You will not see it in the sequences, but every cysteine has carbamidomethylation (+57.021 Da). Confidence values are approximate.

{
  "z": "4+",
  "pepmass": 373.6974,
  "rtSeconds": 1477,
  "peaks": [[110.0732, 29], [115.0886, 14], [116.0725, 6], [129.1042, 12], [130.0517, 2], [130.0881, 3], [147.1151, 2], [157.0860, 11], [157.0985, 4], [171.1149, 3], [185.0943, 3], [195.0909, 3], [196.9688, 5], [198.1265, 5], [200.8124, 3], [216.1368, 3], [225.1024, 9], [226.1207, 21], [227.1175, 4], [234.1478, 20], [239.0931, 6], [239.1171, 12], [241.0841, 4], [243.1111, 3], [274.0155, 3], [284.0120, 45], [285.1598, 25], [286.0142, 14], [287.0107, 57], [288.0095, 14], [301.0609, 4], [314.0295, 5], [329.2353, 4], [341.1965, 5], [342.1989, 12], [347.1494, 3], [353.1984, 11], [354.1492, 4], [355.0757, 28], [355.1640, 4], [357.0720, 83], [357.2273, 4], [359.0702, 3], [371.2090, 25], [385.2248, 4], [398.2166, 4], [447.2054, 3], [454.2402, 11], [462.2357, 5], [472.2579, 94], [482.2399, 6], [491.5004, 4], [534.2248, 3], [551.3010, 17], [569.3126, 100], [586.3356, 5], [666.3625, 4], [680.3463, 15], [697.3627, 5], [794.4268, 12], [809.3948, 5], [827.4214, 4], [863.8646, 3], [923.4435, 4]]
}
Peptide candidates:
- PSRIDPQEPTHSK, 99%
PTMs: none
Chemical formula: C63H102N20O22
Precursor mass error: +8.5 ppm
Cleavages seen: 10 of 12
Species: Homo sapiens
Ions assigned:
- 110.0732: immonium H
- 129.1042: y1-H2O
- 130.0881: y1-NH3
- 147.1151: y1
- 157.0985: a2
- 185.0943: b2
- 198.1265: internal PQ-CO
- 216.1368: y2-H2O
- 225.1024: internal HS
- 226.1207: internal PQ
- 234.1478: y2
- 239.1171: internal TH
- 285.1598: b5++
- 341.1965: b3
- 353.1984: y3-H2O
- 355.1640: internal PQE
- 357.2273: internal SRI
- 371.2090: y3
- 385.2248: internal RID
- 462.2357: b8++
- 472.2579: y4
- 551.3010: b5-H2O
- 569.3126: b5
- 666.3625: b6
- 680.3463: y6-H2O
- 794.4268: b7
- 809.3948: y7-NH3

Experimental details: The sample was taken from Homo sapiens. Cleavage enzyme: trypsin. The data were collected using HCD fragmentation.